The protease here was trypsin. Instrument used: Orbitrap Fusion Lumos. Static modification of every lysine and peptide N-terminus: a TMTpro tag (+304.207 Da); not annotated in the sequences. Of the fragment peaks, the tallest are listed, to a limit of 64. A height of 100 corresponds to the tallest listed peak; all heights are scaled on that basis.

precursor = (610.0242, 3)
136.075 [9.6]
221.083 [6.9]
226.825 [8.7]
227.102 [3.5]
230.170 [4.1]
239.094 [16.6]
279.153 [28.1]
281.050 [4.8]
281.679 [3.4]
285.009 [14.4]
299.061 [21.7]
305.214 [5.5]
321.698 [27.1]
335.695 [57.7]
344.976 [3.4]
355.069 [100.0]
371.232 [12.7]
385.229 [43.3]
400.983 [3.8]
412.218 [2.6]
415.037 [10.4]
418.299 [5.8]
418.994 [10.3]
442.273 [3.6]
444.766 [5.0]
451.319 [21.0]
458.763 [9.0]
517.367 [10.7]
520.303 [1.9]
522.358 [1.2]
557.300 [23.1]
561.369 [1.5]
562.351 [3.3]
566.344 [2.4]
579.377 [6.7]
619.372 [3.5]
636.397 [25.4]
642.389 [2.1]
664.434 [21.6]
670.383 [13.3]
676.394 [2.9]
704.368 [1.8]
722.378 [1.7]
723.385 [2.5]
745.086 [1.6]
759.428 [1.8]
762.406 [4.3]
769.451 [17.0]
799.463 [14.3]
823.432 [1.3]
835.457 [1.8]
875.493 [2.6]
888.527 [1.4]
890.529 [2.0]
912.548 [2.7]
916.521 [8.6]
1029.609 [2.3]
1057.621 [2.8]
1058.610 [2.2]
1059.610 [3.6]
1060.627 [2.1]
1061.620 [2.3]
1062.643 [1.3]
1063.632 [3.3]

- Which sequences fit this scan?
  HDIVFLYGQK, probability 0.99

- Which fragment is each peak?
  y1 (451.319), y2 (579.377), y3 (636.397), y4 (799.463), y5 (912.548), y6 (1059.610), b1 (442.273), b2 (557.300), b2^2+ (279.153), b3 (670.383), b3^2+ (335.695), b4 (769.451), b4^2+ (385.229), b5 (916.521), b5^2+ (458.763), b6 (1029.609), y2-H2O (561.369), y2-NH3 (562.351), y2-NH3^2+ (281.679), y3-NH3 (619.372), a3 (642.389), a5 (888.527), immonium Y (136.075), whole tag (305.214)

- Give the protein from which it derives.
  DNA replication and repair protein RecF (recF, Q6MRR9), residues 271 to 280.

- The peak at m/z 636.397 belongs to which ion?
  Assignment for m/z 636.397: y3, i.e. the last 3 residues (GQK), charge 1+.